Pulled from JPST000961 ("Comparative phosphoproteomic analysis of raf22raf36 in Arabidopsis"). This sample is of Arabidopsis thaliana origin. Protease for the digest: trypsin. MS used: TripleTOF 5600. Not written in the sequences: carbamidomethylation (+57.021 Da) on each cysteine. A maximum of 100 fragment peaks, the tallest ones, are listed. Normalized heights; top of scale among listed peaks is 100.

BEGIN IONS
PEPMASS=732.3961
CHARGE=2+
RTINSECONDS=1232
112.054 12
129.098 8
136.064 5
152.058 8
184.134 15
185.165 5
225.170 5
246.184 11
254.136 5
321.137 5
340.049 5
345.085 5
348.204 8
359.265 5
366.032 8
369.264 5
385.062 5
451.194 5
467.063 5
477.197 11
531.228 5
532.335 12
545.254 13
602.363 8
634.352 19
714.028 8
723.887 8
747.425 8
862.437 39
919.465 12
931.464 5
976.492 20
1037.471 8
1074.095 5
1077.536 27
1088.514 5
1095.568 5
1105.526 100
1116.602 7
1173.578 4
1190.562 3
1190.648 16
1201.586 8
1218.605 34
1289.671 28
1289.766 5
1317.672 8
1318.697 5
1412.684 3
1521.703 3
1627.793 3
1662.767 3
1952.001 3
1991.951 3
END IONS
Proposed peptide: RLVYTNDGGEIVK
Confidence: 0.99
Modifications: none; Elemental formula: C64H106N18O21; Mass error: -0.2 ppm; Share of listed intensity explained: 56%; Cleavages seen: 8 of 12; Neutral mass: 1462.778 Da; Stretches of unproven order: R1-V3, Y4-N6
Peak annotations: 246.184 = y2 | 359.265 = y3 | 369.264 = b3 | 602.363 = y6 | 723.887 = precursor-NH3++ | 747.425 = b6 | 862.437 = b7 | 919.465 = b8 | 976.492 = b9 | 1077.536 = y10-H2O | 1088.514 = b10-NH3 | 1105.526 = b10 | 1201.586 = b11-NH3 | 1218.605 = b11 | 1289.671 = y12-H2O | 1317.672 = b12